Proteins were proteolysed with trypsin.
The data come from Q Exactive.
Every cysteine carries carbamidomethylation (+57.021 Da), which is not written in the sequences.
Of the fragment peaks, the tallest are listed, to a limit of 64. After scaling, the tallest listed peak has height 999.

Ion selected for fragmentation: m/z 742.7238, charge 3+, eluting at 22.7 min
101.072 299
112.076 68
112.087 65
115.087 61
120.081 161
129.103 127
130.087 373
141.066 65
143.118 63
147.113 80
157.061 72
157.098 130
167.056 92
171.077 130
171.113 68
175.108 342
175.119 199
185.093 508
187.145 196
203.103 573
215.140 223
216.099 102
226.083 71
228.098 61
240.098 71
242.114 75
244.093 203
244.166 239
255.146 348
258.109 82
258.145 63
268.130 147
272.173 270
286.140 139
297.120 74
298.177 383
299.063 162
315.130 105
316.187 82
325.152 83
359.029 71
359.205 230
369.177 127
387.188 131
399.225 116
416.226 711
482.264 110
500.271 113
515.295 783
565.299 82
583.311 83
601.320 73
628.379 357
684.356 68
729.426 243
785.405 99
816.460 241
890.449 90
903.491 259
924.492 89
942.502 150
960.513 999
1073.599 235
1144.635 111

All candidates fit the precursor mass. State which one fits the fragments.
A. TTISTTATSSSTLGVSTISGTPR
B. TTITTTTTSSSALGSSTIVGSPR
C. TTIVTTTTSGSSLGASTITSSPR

Option: B; peptide: TTITTTTTSSSALGSSTIVGSPR.

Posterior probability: 99%
Annotation: immonium R-NH3 112.09, int(VG-CO) 129.10, int(LG-CO) 143.12, int(VG) 157.10, int(LG) 171.11, a2 175.11, y1 175.12, b2-H2O 185.09, int(TI-CO) 187.15, b2 203.10, int(TI) 215.14, int(GSP) 242.11, y2-NH3 255.15, int(LGS) 258.15, y2 272.17, b3-H2O 298.18, b3 316.19, y3 359.21, b4-H2O 399.23, y4 416.23, b5-H2O 500.27, y5 515.30, b6-H2O 601.32, y6 628.38, y7 729.43, y8 816.46, b9-H2O 890.45, y9 903.49, y10-H2O 942.50, y10 960.51, y11 1073.60, y12 1144.64